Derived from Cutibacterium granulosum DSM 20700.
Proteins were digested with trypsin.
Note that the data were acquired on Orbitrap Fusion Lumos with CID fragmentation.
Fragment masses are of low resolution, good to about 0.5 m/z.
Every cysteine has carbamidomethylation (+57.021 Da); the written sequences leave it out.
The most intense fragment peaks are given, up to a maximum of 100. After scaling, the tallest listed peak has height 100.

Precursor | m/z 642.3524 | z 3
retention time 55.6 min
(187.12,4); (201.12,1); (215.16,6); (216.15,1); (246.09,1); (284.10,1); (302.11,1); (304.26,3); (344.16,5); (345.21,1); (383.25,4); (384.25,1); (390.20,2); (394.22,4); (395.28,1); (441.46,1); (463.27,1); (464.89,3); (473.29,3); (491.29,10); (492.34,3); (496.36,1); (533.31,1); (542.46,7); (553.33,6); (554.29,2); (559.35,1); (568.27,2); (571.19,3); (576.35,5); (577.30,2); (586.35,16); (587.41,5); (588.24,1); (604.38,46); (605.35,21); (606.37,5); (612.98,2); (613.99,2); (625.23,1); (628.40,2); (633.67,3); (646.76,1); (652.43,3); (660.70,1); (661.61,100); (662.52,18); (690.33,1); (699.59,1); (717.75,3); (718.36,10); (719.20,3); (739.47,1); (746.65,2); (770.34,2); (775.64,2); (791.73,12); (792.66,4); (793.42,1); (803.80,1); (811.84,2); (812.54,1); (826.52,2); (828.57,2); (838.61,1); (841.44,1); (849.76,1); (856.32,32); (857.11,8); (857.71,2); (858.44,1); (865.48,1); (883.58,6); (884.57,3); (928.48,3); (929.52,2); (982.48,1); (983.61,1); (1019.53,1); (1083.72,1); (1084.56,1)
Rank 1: TLEFIPPAKPILGEDER
Estimated confidence: firm, 99%
Could also be: nothing close
Formula: C88H141N21O27
Share of listed intensity explained: 63%
Backbone bonds with an ion: 8 of 16
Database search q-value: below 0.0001
Neutral mass: 1924.035 Da
Residues whose order the peaks leave open: T1-L2, P7-K9, P10-I11, L12-D15, E16-R17
Identified fragments:
a2	187.12
b2	215.16
y2	304.26
b3	344.16
y8^2	464.89
b4-H2O	473.29
b4	491.29
b4 iso1	492.34
a5	576.35
b5-H2O	586.35
b5-H2O iso1	587.41
b5 or b11^2	604.38
y11^2	612.98
y12^2	661.61
y6	718.36
y6 iso1	719.20
y14^2	791.73
y15^2	856.32
y8	928.48
y8 iso1	929.52